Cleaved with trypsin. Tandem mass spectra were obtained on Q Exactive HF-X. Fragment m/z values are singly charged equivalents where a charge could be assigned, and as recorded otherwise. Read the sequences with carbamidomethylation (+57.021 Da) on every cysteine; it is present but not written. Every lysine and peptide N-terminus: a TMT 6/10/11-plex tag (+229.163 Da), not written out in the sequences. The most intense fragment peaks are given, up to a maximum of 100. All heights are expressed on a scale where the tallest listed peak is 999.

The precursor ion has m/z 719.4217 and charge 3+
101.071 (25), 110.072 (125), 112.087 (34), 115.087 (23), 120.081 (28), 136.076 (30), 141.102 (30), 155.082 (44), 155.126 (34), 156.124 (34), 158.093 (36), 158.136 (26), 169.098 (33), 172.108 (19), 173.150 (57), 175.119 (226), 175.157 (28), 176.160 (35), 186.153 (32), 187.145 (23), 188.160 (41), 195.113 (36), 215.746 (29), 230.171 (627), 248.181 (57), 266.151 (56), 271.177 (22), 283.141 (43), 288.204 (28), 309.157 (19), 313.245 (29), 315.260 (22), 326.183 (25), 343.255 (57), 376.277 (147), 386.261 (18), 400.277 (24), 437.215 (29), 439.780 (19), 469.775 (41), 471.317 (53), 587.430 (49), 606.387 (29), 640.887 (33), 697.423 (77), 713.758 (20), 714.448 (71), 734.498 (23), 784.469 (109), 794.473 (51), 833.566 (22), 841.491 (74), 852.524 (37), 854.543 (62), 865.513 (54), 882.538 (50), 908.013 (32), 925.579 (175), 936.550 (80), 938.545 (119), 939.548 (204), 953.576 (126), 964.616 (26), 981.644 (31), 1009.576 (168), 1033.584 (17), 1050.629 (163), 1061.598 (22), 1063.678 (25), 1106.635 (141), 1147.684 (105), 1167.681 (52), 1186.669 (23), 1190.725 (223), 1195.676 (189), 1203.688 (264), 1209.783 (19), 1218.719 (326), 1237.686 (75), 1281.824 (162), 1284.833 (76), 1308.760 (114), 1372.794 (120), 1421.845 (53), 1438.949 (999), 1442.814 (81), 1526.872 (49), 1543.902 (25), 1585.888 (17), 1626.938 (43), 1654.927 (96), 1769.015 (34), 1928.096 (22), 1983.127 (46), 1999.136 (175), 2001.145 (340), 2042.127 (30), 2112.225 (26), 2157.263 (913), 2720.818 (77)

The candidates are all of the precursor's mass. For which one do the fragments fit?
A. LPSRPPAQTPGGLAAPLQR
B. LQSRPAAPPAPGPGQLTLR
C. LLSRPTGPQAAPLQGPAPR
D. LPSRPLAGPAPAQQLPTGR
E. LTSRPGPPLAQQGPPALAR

It is B, LQSRPAAPPAPGPGQLTLR. Totals of matched b and y ions: 2 for A, 21 for B, 3 for C, 3 for D and 6 for E.

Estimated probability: 99%
Peaks accounted for: 101.07 -> immonium Q | 112.09 -> immonium R-NH3 | 158.09 -> y1-NH3 | 175.12 -> y1 | 230.17 -> whole tag | 266.15 -> int. APP | 271.18 -> y2-NH3 | 283.14 -> int. PGQ | 288.20 -> y2 | 309.16 -> int. PGPG | 315.26 -> a1 | 343.26 -> b1 | 437.22 -> int. PGPGQ | 469.78 -> y9 2+ | 471.32 -> b2 | 697.42 -> b4-NH3 | 714.45 -> b4 | 784.47 -> y7 | 794.47 -> b5-NH3 | 841.49 -> y8 | 854.54 -> a6 | 865.51 -> b6-NH3 | 882.54 -> b6 | 925.58 -> a7 | 936.55 -> b7-NH3 | 938.55 -> y9 | 953.58 -> b7 | 1009.58 -> y10 | 1050.63 -> b8 | 1106.64 -> y11 | 1147.68 -> b9 | 1186.67 -> y12-NH3 | 1190.73 -> a10 | 1203.69 -> y12 | 1218.72 -> b10 | 1372.79 -> b12 | 1442.81 -> y15 | 1526.87 -> b14 | 1626.94 -> a15 | 1654.93 -> b15